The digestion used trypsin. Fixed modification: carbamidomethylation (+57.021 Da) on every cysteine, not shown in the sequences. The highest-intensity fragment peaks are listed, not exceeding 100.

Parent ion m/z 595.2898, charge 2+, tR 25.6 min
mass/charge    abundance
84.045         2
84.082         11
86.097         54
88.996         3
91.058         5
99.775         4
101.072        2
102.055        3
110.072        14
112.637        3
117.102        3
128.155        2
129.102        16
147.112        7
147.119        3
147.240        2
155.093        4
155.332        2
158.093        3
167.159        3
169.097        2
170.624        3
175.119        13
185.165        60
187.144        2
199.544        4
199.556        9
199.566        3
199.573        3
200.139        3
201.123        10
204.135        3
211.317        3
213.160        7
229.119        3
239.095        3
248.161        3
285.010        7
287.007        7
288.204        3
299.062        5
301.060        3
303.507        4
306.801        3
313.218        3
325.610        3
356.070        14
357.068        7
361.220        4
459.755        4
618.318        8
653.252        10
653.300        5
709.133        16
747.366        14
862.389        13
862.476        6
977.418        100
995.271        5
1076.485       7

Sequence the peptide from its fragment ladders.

A neutral mass of 1188.565 Da follows from the precursor at m/z 595.2898 with charge 2+.

y ladder as read from the C-terminus, with water plus a proton (19.018) as the base:
y1 175.119: +156.101 = R
y3 361.220: +186.101 = possibly S + V (order not shown)
y5 618.318: +257.098 = possibly A + W, or C(+57.02) + P, or E + Q (order not shown)
y6 747.366: +129.048 = E
y7 862.389: +115.023 = D
y8 977.418: +115.029 = D
y9 1076.485: +99.067 = V
Last y -> MH+ (whole peptide): 113.09 = L/I

These singly charged ions give only part of the sequence: LVDDE<257.098><186.101>R. L = Leu or Ile.

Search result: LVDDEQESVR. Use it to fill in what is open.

257.098 = QE (calculated 257.101)
186.101 = SV (calculated 186.100)
Total: 1188.562 Da calculated, 1188.565 Da from the precursor.

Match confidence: 0.99
Explained peaks: y1 at 175.119 | y3 at 361.220 | y5 at 618.318 | y6 at 747.366 | y7 at 862.389 | y8 at 977.418 | y9 at 1076.485 | b2 at 213.160 | y1-NH3 at 158.093 | a2 at 185.165 | immonium E-H2O at 84.045 | immonium L/I at 86.097 | immonium Q at 101.072 | immonium E at 102.055